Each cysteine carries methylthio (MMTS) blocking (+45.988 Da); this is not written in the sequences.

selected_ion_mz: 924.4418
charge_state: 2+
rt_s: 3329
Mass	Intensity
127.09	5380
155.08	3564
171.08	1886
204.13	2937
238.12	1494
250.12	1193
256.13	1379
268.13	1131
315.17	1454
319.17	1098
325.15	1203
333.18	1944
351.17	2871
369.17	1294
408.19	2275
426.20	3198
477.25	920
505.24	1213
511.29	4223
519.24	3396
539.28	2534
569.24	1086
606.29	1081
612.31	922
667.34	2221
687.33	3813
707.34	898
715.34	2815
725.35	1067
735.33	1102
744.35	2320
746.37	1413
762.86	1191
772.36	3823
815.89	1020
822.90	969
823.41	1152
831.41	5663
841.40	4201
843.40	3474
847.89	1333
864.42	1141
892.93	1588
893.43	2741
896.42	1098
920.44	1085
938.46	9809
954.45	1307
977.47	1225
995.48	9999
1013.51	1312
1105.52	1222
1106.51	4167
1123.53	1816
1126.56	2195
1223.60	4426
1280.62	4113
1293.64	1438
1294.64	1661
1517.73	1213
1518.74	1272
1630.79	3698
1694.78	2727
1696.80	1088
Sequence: GEP[+15.9949]GP[+15.9949]VGVQGPPGPAGEEGK - 0.70
Observed mass: 1846.869 Da
Fragment matches:
int GP-28	127.09
int GP	155.08
int P[+15.9949]G	171.08
y2	204.13
y3-18	315.17
y3	333.18
y5	519.24
int P[+15.9949]GP[+15.9949]VGV	539.28
y7	687.33
b8-18	707.34
b8	725.35
y8	744.35
y16^2	746.37
y18-17^2	822.90
y9-18	823.41
y18^2	831.41
y9	841.40
y10-18	920.44
y10	938.46
y11-18	977.47
y11	995.48
y12-18	1105.52
y12-17	1106.51
y12	1123.53

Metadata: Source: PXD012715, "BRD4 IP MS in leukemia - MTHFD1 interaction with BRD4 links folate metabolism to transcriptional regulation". Sample origin: Homo sapiens. Conditions of this sample: material: nuclear extract of leukemia cells; treatment: IgG control pull-down; extract: BRD4 immunopurification, on-bead digest. The enzyme used for digestion was trypsin. The instrument in this experiment was Q Exactive; ions were fragmented by HCD.